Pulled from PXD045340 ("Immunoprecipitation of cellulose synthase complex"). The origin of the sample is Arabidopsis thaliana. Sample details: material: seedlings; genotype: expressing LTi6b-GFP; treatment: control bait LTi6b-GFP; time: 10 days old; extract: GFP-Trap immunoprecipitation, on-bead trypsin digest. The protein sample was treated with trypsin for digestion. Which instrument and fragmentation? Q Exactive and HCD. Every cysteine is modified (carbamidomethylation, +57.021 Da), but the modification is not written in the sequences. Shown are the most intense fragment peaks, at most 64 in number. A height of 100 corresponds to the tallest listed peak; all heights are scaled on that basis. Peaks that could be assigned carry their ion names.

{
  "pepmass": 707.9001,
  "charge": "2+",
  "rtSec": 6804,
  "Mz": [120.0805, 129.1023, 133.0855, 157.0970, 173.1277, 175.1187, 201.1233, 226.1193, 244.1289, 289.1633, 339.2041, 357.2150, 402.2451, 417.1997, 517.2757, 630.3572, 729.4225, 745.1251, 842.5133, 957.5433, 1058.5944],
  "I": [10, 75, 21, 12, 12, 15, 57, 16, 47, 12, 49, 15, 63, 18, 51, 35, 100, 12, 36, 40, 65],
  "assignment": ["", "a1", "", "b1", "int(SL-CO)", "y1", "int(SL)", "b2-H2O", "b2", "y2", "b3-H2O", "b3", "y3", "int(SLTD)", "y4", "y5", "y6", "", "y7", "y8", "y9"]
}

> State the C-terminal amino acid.
R = arginine.

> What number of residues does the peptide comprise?
Length: 12 residues.

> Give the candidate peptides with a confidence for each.
[+43.0058]-LSLTDIVIDINR - 90%

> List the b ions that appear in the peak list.
b1, b2 and b3.